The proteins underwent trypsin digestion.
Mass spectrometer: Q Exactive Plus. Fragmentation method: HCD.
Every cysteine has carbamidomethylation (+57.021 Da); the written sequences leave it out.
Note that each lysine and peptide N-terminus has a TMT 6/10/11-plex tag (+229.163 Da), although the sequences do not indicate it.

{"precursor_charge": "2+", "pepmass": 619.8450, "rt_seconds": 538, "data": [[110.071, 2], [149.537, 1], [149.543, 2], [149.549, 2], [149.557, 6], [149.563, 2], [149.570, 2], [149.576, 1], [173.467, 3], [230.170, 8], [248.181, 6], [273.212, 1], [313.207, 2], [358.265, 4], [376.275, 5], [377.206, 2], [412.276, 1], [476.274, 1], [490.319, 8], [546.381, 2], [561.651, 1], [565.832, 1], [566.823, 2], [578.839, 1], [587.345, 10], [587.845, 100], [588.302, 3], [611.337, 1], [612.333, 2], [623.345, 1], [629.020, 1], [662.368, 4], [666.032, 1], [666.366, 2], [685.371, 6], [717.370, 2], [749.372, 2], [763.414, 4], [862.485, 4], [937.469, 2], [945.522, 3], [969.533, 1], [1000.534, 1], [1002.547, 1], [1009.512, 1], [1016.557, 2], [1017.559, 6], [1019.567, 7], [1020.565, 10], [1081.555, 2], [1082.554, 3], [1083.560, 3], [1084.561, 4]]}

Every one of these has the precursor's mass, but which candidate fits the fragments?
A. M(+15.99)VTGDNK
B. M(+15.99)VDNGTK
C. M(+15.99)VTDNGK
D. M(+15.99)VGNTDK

Answer: A
Matched b and y ions per candidate: 8 for A, 5 for B, 6 for C and 5 for D.

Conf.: secure, 99%
Peak annotations: 230.170 is cleaved tag, 358.265 is y1-H2O+, 376.275 is y1+, 377.206 is b1+, 412.276 is b2-CH4SO+, 476.274 is b2+, 490.319 is y2+, 587.845 is p-CH4SO++, 611.337 is p-NH3++, 662.368 is y4+, 685.371 is b5-CH4SO+, 749.372 is b5+, 763.414 is y5+, 862.485 is y6+